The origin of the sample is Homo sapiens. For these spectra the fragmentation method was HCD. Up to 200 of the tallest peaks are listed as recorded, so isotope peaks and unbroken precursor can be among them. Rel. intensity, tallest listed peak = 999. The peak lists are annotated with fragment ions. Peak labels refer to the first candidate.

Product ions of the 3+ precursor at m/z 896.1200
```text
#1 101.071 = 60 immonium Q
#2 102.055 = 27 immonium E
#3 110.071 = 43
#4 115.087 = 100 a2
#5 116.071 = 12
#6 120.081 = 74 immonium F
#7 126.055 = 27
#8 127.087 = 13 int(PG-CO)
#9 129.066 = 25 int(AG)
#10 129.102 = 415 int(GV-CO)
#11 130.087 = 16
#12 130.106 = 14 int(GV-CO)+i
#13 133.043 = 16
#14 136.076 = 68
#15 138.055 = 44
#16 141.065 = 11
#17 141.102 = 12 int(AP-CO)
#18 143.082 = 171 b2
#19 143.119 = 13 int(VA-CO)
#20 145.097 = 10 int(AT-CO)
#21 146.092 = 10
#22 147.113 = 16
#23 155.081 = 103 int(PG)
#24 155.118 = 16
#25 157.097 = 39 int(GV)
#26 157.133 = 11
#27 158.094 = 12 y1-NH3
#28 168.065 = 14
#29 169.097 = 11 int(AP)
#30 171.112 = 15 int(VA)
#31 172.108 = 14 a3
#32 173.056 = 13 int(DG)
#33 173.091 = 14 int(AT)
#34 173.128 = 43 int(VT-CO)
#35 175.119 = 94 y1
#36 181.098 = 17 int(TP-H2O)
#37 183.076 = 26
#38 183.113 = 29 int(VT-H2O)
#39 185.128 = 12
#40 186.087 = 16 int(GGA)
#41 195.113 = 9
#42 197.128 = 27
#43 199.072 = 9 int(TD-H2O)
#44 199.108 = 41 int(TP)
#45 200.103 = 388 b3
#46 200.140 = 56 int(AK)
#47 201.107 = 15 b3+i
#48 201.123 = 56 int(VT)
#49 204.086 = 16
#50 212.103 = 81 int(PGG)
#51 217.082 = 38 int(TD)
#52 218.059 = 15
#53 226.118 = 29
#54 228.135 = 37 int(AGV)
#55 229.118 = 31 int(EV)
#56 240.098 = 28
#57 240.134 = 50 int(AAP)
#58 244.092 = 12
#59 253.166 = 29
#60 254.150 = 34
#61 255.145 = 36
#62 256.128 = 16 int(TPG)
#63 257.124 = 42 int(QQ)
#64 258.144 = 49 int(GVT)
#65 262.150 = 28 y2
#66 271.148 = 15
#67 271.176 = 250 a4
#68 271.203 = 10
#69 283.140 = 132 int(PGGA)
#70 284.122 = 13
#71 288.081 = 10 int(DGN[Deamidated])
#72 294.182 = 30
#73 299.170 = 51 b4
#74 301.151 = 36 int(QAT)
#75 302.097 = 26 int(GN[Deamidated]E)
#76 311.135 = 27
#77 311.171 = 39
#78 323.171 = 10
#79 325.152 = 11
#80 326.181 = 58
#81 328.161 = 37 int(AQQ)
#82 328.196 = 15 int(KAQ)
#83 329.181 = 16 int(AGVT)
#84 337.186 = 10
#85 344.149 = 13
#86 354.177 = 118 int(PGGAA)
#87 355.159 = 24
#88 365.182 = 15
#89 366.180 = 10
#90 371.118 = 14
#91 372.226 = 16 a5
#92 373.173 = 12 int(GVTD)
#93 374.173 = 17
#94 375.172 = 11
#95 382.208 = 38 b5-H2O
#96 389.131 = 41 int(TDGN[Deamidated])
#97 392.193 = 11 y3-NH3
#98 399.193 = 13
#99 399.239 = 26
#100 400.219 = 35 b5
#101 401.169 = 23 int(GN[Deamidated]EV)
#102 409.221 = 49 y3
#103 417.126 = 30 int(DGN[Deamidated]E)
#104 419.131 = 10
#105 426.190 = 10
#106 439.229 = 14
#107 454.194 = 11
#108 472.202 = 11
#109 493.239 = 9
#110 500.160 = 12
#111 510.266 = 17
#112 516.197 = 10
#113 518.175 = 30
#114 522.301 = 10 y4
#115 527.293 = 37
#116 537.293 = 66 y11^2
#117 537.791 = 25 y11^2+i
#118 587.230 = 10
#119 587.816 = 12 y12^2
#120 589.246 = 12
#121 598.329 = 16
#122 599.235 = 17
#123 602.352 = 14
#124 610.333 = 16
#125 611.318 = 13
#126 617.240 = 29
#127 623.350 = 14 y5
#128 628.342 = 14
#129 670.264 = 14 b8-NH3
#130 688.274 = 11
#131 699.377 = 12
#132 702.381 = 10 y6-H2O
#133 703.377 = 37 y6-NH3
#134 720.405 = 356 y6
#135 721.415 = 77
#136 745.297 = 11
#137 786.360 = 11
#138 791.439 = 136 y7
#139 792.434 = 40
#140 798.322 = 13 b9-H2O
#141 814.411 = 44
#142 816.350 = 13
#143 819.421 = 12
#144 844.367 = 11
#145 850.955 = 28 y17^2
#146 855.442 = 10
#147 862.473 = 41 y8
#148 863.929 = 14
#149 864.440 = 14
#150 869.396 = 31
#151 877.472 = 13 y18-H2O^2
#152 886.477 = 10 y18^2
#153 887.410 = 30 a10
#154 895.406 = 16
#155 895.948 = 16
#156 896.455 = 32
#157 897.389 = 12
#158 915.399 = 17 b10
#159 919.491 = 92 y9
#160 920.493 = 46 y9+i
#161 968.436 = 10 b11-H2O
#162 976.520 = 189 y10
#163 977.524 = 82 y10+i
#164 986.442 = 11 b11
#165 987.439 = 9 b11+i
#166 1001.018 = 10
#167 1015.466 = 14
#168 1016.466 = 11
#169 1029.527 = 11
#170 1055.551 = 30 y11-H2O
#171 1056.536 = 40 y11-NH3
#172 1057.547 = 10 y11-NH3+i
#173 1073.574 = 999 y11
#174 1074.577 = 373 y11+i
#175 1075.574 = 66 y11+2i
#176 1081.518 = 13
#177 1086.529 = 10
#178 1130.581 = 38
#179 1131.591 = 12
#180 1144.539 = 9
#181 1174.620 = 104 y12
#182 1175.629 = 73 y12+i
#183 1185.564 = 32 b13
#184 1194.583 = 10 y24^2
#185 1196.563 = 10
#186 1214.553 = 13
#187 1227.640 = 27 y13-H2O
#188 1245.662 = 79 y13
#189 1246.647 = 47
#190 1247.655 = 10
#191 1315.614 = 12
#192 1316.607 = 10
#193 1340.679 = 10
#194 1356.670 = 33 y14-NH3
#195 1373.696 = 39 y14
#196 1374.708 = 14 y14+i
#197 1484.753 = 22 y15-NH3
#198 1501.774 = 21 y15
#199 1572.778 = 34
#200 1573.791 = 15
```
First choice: AAGVTDGN[Deamidated]EVAKAQQATPGGAAPTIFSR
Est. probability: 98%
Competing matches: none in contention
Molecular formula: C114H184N34O41; Theoretical neutral mass: 2685.3358 Da; Precursor mass error: +0.9 ppm; Taxon: Homo sapiens; Precursor neutral mass: 2685.338 Da